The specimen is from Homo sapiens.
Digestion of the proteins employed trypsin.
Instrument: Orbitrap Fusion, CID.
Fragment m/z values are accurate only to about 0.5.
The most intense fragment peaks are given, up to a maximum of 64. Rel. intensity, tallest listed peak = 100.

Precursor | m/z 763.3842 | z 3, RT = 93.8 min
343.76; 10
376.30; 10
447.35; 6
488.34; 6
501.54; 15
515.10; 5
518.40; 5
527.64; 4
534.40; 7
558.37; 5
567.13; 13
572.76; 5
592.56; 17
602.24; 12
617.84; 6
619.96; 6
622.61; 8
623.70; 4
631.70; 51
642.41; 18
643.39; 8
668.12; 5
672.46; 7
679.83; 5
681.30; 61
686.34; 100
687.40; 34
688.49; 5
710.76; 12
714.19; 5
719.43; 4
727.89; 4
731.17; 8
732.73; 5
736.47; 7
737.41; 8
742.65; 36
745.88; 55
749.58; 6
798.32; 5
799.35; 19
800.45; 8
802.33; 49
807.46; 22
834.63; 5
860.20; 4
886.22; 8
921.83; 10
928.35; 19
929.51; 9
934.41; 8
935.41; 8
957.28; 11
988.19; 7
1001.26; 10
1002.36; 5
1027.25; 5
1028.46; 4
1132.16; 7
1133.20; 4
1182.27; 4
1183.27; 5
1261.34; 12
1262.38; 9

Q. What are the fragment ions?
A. y(3) +NSR = 376.30 | y(7) = 686.34 | y(7)++ = 343.76 | y(8) +L = 799.35 | y(9) +E = 928.35 | b(3) +(tmt)-ITA = 515.10 | b(7) = 1001.26 | b(9) +ME = 1261.34 | b(9)++ = 631.70 | b(10)++ +V = 681.30 | b(12)++ +EL = 802.33 | b(15)++ +PAA = 921.83 | b(16)++ +A = 957.28 | b(6) or b(14)++ = 886.22 | y(7) isotope = 687.40 | y(8) isotope = 800.45 | y(9) isotope = 929.51 | b(7) isotope = 1002.36 | b(9) isotope = 1262.38

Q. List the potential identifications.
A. (tmt)-ITAQENDMEVELPAAANSR - very high, 99%

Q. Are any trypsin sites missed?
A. None were missed.